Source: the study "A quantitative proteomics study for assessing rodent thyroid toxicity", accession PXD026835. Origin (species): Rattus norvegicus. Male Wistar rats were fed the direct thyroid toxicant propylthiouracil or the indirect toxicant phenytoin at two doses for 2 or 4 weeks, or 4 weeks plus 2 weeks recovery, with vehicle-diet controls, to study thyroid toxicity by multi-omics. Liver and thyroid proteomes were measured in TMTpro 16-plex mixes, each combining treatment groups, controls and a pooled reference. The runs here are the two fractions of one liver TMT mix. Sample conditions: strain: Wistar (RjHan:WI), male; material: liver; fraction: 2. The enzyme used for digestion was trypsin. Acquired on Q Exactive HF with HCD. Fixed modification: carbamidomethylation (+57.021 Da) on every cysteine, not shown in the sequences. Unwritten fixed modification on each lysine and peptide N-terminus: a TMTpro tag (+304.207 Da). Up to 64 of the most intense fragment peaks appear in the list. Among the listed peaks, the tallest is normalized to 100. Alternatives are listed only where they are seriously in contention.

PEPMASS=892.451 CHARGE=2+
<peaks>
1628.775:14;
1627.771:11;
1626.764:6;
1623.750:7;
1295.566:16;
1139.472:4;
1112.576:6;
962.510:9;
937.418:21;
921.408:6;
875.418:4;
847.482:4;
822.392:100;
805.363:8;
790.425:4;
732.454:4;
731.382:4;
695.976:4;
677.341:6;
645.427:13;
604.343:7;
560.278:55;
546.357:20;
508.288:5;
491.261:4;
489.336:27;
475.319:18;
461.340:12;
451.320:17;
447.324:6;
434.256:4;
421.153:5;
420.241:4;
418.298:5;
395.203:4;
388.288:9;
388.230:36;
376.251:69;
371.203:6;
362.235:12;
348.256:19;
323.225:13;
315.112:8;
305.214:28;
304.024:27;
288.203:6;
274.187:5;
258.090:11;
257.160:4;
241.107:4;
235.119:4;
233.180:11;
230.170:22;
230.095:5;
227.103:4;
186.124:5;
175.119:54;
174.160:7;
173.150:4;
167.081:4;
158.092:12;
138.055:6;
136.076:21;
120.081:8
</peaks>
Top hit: GLAVSDN(deam)GPCLGYR [confident, 99%]
PTMs: deamidation on N7
Formula: C70[13C]7H123N19[15N]2O25S
Calculated mass: 1782.8895 Da
Matched intensity: 41%
Backbone bonds with an ion: 10 of 13
Stretches of unproven order: G8-C10, G12-Y13
What each peak is: y1 (175.12) | y3 (395.20) | y4 (508.29) | y7 (822.39) | y8 (937.42) | y10 (1139.47) | b1 (362.24) | b2 (475.32) | b3 (546.36) | b4 (645.43) | b5 (732.45) | b6 (847.48) | b7 (962.51) | y1-17 (158.09) | y4-17 (491.26) | y7-17 (805.36) | a2 (447.32) | int. GPC (315.11) | Imm-Y (136.08) | intact tag (305.21)